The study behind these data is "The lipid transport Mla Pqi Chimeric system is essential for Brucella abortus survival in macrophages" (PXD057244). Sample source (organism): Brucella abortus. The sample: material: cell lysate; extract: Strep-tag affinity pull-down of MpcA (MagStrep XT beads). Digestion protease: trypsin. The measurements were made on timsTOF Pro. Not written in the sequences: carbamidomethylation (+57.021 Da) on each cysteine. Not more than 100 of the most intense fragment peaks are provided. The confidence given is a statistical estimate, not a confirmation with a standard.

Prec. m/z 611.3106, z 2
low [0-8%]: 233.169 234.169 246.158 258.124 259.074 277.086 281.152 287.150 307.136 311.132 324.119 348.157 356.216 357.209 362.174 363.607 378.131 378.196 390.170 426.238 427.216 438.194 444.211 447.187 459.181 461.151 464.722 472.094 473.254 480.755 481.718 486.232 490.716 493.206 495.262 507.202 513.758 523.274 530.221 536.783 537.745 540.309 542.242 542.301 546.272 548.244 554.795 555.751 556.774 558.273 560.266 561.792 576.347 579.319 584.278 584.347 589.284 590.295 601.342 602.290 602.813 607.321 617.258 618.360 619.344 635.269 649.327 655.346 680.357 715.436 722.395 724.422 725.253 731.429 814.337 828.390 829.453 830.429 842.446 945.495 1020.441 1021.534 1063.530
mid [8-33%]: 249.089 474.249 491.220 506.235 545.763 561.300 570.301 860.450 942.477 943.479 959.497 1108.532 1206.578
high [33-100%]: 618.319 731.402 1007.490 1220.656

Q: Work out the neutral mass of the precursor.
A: 1220.607 Da, calculated as (m/z − 1.00728) × 2.

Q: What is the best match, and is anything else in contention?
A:
1. ITM(ox)ELGSVEAR (almost certain)

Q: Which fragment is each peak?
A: 246.158 is y2, 561.300 is y5, 281.152 is y5^2, 618.319 is y6, 731.402 is y7, 860.450 is y8, 1007.490 is y9, 1108.532 is y10, 362.174 is b3, 491.220 is b4, 842.446 is y8-18, 545.763 is y10-18^2, 378.131 is internal TM(ox)E, 390.170 is internal M(ox)EL